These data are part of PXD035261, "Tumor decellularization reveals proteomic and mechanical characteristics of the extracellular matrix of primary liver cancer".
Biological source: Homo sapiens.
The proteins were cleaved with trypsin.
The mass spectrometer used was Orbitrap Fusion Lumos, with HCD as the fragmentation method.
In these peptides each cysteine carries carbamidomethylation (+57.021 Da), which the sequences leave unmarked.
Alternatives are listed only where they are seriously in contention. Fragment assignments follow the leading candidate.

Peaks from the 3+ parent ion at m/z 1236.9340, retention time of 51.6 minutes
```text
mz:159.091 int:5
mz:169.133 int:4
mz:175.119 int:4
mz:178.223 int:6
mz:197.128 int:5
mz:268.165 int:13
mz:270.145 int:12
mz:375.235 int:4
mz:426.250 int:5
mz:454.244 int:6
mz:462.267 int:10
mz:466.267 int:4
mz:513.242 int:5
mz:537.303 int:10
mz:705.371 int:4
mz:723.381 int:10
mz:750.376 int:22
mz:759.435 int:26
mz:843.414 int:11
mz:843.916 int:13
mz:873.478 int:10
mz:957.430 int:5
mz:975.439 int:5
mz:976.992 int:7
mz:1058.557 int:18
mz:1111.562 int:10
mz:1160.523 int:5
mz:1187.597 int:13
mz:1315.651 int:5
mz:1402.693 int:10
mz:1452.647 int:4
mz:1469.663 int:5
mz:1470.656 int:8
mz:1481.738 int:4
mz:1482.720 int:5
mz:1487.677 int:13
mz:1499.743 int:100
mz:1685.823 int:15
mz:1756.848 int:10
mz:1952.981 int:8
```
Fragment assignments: 175.119 is y(1) +R | 375.235 is y(3) +SI | 462.267 is y(4) +S | 759.435 is y(7) +PSL | 873.478 is y(8) +N | 1058.557 is y(10) +GQ | 1187.597 is y(11) +E | 1315.651 is y(12) +Q | 1402.693 is y(13) +S | 1499.743 is y(14) +P | 750.376 is y(14)²⁺ | 1685.823 is y(15) +W | 843.414 is y(15)²⁺ | 1952.981 is y(18) +PVA | 976.992 is y(18)²⁺ | 1111.562 is y(21)²⁺ +PAT | 975.439 is b(9) | 1160.523 is b(11) +NA | 1487.677 is b(14) +NNV | 1481.738 is y(14)-H2O | 1482.720 is y(14)-NH3 | 957.430 is b(9)-H2O | 1469.663 is b(14)-H2O | 1470.656 is b(14)-NH3 | 169.133 is internal-VP-CO | 197.128 is internal-VP | 268.165 is internal-VPA | 270.145 is internal-PAT | 454.244 is internal-PVAW | 466.267 is internal-PATPV | 537.303 is internal-PATPVA | 159.091 is immonium W | 843.916 is y(15)²⁺ iso1
Likeliest peptide: ATEATSDWLNANNVPATPVAWPSQEGQNPSLSSIR
Confidence: good
Modifications: none | Error: -0.4 ppm | Share of listed intensity explained: 90% | Cleavages seen: 15 of 34 | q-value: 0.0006 | Observed mass: 3707.780 Da | Termini: one end was not made by the enzyme